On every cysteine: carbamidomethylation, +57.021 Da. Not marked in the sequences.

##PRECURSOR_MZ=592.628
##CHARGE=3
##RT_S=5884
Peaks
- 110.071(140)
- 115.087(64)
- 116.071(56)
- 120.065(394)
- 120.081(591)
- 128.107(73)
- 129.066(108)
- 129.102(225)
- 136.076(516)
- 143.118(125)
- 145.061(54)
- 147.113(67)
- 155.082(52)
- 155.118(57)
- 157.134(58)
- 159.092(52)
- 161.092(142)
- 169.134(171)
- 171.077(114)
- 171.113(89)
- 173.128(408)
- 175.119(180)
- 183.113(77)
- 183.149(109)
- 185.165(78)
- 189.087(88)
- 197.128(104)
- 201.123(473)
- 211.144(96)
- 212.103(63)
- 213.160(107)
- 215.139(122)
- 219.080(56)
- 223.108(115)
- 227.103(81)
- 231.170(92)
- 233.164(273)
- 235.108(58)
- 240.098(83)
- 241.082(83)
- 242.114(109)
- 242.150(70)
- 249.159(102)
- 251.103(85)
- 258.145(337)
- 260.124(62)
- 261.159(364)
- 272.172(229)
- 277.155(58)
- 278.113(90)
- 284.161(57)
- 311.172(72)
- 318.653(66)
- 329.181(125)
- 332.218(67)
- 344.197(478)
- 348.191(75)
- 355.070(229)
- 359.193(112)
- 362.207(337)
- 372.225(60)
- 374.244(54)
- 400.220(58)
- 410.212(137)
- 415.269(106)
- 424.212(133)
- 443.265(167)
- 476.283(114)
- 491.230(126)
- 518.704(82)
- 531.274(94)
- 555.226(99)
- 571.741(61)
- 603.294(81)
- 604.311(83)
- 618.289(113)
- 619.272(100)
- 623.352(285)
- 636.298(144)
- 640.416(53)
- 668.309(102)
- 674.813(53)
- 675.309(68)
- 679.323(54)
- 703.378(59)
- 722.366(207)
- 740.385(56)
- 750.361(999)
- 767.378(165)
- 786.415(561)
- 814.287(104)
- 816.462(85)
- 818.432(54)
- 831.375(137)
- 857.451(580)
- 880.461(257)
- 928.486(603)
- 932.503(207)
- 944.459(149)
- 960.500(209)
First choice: TSAVYNPVIYIM(+15.99)M(+15.99)NK, 0.99
Elemental formula: C79H126N18O24S2 | Theoretical neutral mass: 1774.8634 Da | Intensity explained: 29% | Bonds covered: 9 of 14 | Protein: Rhodopsin (RHO, P02699) | Species: Bos taurus | Precursor neutral mass: 1774.862 Da
Ion assignments:
  129.102 y1-H2O
  136.076 Imm-Y
  147.113 y1
  161.092 a2
  171.077 b2-H2O
  189.087 b2
  242.114 b3-H2O
  260.124 b3
  311.172 internal-NPV
  359.193 b4
  491.230 y4-CH4SO
  555.226 y4
  604.311 y5-CH4SO
  618.289 b6-H2O
  619.272 b6-NH3
  636.298 b6
  668.309 y5
  750.361 y12-NH3²⁺
  767.378 y6-CH4SO
  831.375 y6
  880.461 y7-CH4SO
  928.486 b9-NH3
  944.459 y7
Likely interfering peptide: SGLAAYFTLSR (2+, m/z 593.32): b2 145.061, y1 175.119, b3 258.145, b4 329.181, b5 400.220, y4 476.283, y5 623.352, y6 786.415, y7 857.451

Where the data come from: Source species: Bos taurus. Sample details: material: rod outer segment membranes. The digest was prepared with trypsin. Spectra were recorded on Orbitrap Exploris 480 using HCD fragmentation.